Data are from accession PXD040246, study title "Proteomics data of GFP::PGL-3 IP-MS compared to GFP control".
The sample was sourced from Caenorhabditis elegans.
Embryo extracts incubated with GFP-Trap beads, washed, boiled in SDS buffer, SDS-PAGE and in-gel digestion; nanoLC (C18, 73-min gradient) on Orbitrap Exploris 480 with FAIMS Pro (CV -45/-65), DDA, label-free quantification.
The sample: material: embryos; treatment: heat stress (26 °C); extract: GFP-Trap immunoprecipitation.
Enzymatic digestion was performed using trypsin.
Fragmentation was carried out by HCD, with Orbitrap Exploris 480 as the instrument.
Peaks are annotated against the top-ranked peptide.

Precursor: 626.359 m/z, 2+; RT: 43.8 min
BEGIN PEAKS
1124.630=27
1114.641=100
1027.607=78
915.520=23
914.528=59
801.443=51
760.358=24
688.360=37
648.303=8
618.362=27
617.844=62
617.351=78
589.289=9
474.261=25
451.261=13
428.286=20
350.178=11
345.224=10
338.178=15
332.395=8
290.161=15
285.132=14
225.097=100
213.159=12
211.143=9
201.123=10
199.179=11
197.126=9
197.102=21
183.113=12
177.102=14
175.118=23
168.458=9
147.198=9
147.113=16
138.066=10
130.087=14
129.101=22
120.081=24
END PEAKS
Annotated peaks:
  175.118 y1
  183.113 internal SL-H2O
  197.102 a2
  201.123 internal SL
  213.159 internal LV
  225.097 b2
  338.178 b3
  345.224 y3
  451.261 b4
  474.261 y4
  589.289 y5
  617.351 parent-H2O++
  617.844 parent-NH3++
  688.360 y6
  801.443 y7
  914.528 y8
  1027.607 y9
  1114.641 y10
Sequence: HSLLLVDELGR (0.99)
Modifications: none | Elemental formula: C55H94N16O17 | Calculated mass: 1250.6983 Da | From protein: DNA mismatch repair protein (msh-6, Q9N3T8) | Residues: 1035-1045 | Measured neutral mass: 1250.703 Da